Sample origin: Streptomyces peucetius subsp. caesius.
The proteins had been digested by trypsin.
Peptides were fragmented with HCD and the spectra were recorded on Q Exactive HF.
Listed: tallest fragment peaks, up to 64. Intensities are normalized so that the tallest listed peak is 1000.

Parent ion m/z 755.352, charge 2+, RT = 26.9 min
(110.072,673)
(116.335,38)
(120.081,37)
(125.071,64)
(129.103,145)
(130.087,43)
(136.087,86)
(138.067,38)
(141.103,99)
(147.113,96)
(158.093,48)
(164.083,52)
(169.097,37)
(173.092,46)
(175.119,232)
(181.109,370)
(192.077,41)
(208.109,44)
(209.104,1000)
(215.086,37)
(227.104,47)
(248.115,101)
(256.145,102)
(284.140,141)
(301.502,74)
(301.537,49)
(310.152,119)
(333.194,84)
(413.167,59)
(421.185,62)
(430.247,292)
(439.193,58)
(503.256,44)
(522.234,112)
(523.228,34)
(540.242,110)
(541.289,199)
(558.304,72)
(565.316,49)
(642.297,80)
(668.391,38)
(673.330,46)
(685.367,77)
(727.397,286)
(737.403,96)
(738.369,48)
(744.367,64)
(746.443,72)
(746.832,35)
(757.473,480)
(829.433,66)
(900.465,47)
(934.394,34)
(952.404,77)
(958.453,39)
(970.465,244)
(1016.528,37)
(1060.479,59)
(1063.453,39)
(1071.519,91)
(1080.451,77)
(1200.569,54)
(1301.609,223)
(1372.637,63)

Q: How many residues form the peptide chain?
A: A total of 13 residues.

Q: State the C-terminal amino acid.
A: Lysine, K.

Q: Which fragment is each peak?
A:
m/z 147.113: y1
m/z 333.194: y2
m/z 430.247: y3
m/z 558.304: y4
m/z 673.330: y5
m/z 744.367: y6
m/z 970.465: y8
m/z 1071.519: y9
m/z 1200.569: y10
m/z 1301.609: y11
m/z 1372.637: y12
m/z 209.104: b2
m/z 310.152: b3
m/z 439.193: b4
m/z 540.242: b5
m/z 952.404: b9
m/z 1080.451: b10
m/z 129.103: y1-18
m/z 130.087: y1-17
m/z 642.297: y11-18^2
m/z 421.185: b4-18
m/z 522.234: b5-18
m/z 934.394: b9-18
m/z 1063.453: b10-17
m/z 181.109: a2
m/z 746.832: prec-17^2
m/z 173.092: int. AT
m/z 227.104: int. PE
m/z 256.145: int. PW-28
m/z 284.140: int. PW
m/z 413.167: int. PEAD
m/z 110.072: imm H

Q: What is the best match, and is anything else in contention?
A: HATETPEADQPWK
Chance of being right: 99%